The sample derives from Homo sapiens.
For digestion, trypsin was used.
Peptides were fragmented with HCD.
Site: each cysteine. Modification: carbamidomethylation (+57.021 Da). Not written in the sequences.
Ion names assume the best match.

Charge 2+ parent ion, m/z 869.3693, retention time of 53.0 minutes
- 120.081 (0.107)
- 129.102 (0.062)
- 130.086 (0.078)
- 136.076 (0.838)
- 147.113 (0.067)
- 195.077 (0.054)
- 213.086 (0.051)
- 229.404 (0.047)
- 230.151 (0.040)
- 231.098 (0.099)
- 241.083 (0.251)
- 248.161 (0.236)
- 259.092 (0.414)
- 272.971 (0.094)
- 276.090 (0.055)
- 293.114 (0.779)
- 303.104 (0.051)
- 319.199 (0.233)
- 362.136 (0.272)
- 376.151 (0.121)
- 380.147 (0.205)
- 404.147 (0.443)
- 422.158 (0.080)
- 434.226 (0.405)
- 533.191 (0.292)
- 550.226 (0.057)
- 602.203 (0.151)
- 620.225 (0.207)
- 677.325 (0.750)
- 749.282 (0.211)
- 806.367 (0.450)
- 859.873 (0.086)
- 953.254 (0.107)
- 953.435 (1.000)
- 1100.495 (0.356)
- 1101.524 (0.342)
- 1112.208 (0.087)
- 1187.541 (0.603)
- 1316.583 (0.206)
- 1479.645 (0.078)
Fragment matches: 953.435: y8 | 136.076: imm Y | 293.114: int(EY) | 677.325: y6 | 1187.541: y10 | 806.367: y7 | 404.147: b3-H2O | 259.092: b2 | 434.226: y4 | 1100.495: y9 | 533.191: b4-H2O | 362.136: int(YES-H2O) | 241.083: b2-H2O | 248.161: y2 | 319.199: y3 | 620.225: b5-H2O | 1316.583: y11 | 380.147: int(YES) | 120.081: imm F | 231.098: a2 | 422.158: b3 | 130.086: y1-NH3 | 1479.645: y12 | 147.113: y1 | 129.102: y1-H2O | 230.151: y2-H2O
Proposed peptide: Q[+0.9840]EYESFFEGWDATK (prob. 0.99)
Precursor mass error: +2.0 ppm | Bond coverage: 11 of 13 | Protein: Receptor-type tyrosine-protein phosphatase U (PTPRU, Q92729) | Position in protein: 896-909 | Taxon: Homo sapiens | Order not fixed by the main ion series: Q1-E2, G9-W10